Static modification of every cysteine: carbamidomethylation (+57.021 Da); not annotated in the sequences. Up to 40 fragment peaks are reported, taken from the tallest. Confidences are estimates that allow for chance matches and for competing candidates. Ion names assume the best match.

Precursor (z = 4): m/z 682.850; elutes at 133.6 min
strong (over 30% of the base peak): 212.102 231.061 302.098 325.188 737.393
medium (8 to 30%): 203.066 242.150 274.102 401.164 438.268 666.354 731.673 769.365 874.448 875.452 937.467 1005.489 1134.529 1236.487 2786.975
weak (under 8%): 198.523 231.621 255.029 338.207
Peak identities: {"203.066": "a2", "212.102": "internal PN", "231.061": "b2", "242.150": "internal IQ", "274.102": "a3", "302.098": "b3", "325.188": "internal PNL", "401.164": "b4", "438.268": "internal PNLI", "666.354": "y5", "737.393": "y6", "874.448": "y7", "875.452": "y7 iso1", "1005.489": "y8", "1134.529": "y9"}
Candidates, best first:
  DDAVPNLIQLITNSVEMHAYTVQR via the M+1 peak, strong
Modified residues: none
Formula: C118H191N33O39S
Calculated mass: 2726.3698 Da
Backbone bonds with an ion: 8 of 23
Species: Homo sapiens
Order not fixed by the main ion series: P5-V15, Y20-R24

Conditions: The sample comes from Homo sapiens. Sample details: material: cultured cells; fraction: HILIC fraction 12. The protease used was trypsin. Fragmentation was carried out by HCD.